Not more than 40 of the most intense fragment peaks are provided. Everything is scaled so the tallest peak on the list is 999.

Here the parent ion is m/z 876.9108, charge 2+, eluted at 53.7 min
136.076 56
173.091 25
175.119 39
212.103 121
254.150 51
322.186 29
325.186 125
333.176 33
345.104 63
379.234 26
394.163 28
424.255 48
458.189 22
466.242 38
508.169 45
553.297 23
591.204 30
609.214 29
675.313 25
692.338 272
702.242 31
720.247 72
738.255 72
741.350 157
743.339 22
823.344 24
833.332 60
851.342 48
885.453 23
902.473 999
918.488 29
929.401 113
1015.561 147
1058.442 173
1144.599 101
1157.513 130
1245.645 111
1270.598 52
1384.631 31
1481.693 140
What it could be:
#1 GDGDYTEIPIPEQYR (prob. 99%)
Elemental formula: C77H113N19O28 | Mass error: +3.9 ppm | Share of listed intensity explained: 62% | From protein: C-CAP/cofactor C-like domain-containing protein (PSYICH_LOCUS6507, A0A9P0CT59) | Location: 388-402 | Species: Psylliodes chrysocephalus | Order taken from the database: G1-D4, P9-I10, P11-E12, Q13-Y14
Annotated peaks:
136.076 56 imm(Y)
173.091 25 n/a
175.119 39 y(1)
212.103 121 n/a
254.150 51 n/a
322.186 29 n/a
325.186 125 n/a
333.176 33 n/a
345.104 63 b(4)
379.234 26 n/a
394.163 28 int. YTE
424.255 48 n/a
458.189 22 n/a
466.242 38 y(3)
508.169 45 b(5)
553.297 23 n/a
591.204 30 b(6)-H2O
609.214 29 b(6)
675.313 25 y(5)-NH3
692.338 272 y(5)
702.242 31 n/a
720.247 72 b(7)-H2O
738.255 72 b(7)
741.350 157 n/a
743.339 22 n/a
823.344 24 a(8)
833.332 60 b(8)-H2O
851.342 48 b(8)
885.453 23 y(7)-NH3
902.473 999 y(7)
918.488 29 n/a
929.401 113 n/a
1015.561 147 y(8)
1058.442 173 n/a
1144.599 101 y(9)
1157.513 130 n/a
1245.645 111 y(10)
1270.598 52 n/a
1384.631 31 n/a
1481.693 140 n/a
Further peaks fit a co-eluting peptide: ATVPNLVEGEEYEFR, 2+, precursor 876.93. Ions: b(2) 173.091, y(2) 322.186, y(5) 743.339, y(7) 929.401, y(8) 1058.442, y(9) 1157.513, y(10) 1270.598, y(11) 1384.631, y(12) 1481.693

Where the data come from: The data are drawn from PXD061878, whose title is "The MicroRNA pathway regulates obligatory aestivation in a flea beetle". Species sampled: Psylliodes chrysocephalus. Experimental condition: material: whole body, adult females (pool of 4). The protease used was trypsin. Setup: Q Exactive, HCD.